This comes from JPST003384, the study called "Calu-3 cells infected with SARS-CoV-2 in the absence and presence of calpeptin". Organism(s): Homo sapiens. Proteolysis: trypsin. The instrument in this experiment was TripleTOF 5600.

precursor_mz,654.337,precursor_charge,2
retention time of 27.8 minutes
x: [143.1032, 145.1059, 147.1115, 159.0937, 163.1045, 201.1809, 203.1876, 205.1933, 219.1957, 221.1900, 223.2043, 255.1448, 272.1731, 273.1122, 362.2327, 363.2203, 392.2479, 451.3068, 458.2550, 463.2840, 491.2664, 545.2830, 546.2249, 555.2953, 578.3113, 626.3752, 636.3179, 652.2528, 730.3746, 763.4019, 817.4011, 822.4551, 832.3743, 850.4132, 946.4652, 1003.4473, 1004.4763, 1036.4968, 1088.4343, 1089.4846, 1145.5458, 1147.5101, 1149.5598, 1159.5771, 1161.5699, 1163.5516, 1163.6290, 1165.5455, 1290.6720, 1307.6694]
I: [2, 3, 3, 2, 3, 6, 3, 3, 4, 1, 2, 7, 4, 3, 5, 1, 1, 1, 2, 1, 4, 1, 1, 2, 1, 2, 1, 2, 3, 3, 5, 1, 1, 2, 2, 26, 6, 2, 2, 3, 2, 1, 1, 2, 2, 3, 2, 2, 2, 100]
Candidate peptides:
1. (+304.21)-GESGQSWPR: confident, 99%
Modified residues: an iTRAQ 8-plex tag on the N-terminus
Explained intensity: 57%
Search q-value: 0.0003
Source protein: Prostaglandin E synthase 3 (PTGES3, Q15185)
Taxon: Homo sapiens
Measured neutral mass: 1306.659 Da
Residues the ladder does not order: G4-Q5, P8-R9
Assigned peaks: [(1307.6694, "parent"), (255.1448, "y2-NH3"), (362.2327, "b1"), (817.4011, "y7"), (272.1731, "y2"), (763.4019, "b5"), (730.3746, "y6"), (159.0937, "Imm-W"), (850.4132, "b6"), (458.2550, "y3"), (1036.4968, "b7"), (463.2840, "a2"), (545.2830, "y4"), (578.3113, "b3")]